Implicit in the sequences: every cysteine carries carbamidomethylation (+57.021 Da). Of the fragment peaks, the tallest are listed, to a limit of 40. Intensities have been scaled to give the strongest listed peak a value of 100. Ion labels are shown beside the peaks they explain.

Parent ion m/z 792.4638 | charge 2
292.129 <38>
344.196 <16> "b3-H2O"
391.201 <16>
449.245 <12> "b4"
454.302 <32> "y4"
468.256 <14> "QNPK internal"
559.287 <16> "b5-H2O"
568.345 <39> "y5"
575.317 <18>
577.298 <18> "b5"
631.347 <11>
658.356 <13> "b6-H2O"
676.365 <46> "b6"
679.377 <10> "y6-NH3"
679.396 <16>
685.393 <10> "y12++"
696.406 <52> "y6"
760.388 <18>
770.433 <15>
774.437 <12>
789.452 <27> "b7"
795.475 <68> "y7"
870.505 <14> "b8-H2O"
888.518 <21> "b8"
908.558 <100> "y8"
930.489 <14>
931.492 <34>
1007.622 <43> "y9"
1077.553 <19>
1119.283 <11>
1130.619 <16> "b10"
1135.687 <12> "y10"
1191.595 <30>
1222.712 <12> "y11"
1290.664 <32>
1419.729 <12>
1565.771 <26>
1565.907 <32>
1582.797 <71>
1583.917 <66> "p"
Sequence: LTFSQVLVQNPKPI
ID confidence: 99%
Modifications: none
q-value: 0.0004
Peptide ends: one end was not made by the enzyme
Stretches of unproven order: L1-T2, P11-I14

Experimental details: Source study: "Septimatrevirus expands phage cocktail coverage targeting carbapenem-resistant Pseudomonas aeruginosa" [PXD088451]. Proteins were cut into peptides with trypsin. The instrument was timsTOF HT.